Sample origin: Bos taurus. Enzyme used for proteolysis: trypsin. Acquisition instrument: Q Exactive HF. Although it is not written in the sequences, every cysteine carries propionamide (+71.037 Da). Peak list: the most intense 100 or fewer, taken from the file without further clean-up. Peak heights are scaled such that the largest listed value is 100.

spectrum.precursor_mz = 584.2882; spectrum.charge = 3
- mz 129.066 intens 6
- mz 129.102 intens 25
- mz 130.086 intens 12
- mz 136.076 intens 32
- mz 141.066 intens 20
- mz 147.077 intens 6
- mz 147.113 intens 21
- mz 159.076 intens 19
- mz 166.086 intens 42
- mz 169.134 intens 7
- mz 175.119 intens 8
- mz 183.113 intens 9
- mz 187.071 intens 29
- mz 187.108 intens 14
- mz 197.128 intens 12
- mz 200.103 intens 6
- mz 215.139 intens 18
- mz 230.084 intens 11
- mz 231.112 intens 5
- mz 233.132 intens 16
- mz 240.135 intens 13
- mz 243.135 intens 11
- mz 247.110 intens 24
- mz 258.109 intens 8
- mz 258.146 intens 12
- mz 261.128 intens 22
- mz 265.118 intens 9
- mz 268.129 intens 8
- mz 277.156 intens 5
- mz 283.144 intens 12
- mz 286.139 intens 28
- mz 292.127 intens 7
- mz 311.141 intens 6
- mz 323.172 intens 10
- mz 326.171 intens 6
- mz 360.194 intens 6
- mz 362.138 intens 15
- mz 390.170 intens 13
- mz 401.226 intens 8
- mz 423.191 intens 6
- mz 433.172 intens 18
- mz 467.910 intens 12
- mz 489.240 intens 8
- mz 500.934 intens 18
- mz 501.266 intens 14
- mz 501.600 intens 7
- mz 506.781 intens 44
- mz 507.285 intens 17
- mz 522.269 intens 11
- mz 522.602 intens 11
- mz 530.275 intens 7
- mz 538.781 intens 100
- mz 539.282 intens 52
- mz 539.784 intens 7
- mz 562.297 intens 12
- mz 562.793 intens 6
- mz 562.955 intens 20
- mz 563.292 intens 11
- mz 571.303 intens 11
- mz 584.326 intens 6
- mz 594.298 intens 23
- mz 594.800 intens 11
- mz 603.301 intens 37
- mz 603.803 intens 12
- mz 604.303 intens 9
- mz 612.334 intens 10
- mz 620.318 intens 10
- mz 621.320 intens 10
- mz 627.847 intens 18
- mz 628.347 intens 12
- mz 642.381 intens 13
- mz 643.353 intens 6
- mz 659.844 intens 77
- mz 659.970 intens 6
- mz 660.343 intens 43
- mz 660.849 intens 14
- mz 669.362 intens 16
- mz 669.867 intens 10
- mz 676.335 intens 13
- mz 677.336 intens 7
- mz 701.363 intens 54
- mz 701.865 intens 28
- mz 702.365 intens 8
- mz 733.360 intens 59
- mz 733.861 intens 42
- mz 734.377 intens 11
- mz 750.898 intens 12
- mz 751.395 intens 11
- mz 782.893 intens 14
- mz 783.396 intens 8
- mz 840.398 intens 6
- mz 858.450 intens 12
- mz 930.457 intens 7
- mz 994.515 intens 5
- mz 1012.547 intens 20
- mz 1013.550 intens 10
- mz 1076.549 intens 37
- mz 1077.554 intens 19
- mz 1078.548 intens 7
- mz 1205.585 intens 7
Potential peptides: {"ADVM[Oxidation]LEPFRPGVM[Oxidation]EK": 0.99}
Mods: oxidation on M4 and oxidation on M13; Molecular formula: C76H123N19O24S2; Error: -0.1 ppm; Bonds covered: 9 of 14; Measured neutral mass: 1749.843 Da
Fragment annotation: {"129.102": "y1-H2O", "130.086": "y1-NH3", "147.113": "y1", "159.076": "a2", "187.071": "b2", "258.146": "a3", "268.129": "b3-H2O", "286.139": "b3", "360.194": "internal VM[Oxidation]L", "362.138": "internal DVM[Oxidation]", "390.170": "internal M[Oxidation]LE", "401.226": "internal PFR", "423.191": "y3", "433.172": "b4", "489.240": "y12^3+", "506.781": "y9-CH4SO^2+", "507.285": "y9-CH4SO^2+ iso1", "522.269": "y13^3+", "522.602": "y13^3+ iso1", "530.275": "y9-NH3^2+", "538.781": "y9^2+", "539.282": "y9^2+ iso1", "539.784": "y9^2+ iso2", "562.955": "precursor-CH4SO^3+", "563.292": "precursor-CH4SO^3+ iso1", "571.303": "y10-CH4SO^2+", "594.298": "y10-H2O^2+", "594.800": "y10-H2O^2+ iso1", "603.301": "y10^2+", "603.803": "y10^2+ iso1", "604.303": "y10^2+ iso2", "612.334": "y6-CH4SO", "627.847": "y11-CH4SO^2+", "628.347": "y11-CH4SO^2+ iso1", "659.844": "y11^2+", "660.343": "y11^2+ iso1", "660.849": "y11^2+ iso2", "676.335": "y6", "677.336": "y6 iso1", "701.363": "y12-CH4SO^2+", "701.865": "y12-CH4SO^2+ iso1", "702.365": "y12-CH4SO^2+ iso2", "733.360": "y12^2+", "733.861": "y12^2+ iso1", "750.898": "y13-CH4SO^2+", "751.395": "y13-CH4SO^2+ iso1", "782.893": "y13^2+", "783.396": "y13^2+ iso1", "840.398": "y14^2+", "1076.549": "y9", "1077.554": "y9 iso1", "1078.548": "y9 iso2", "1205.585": "y10"}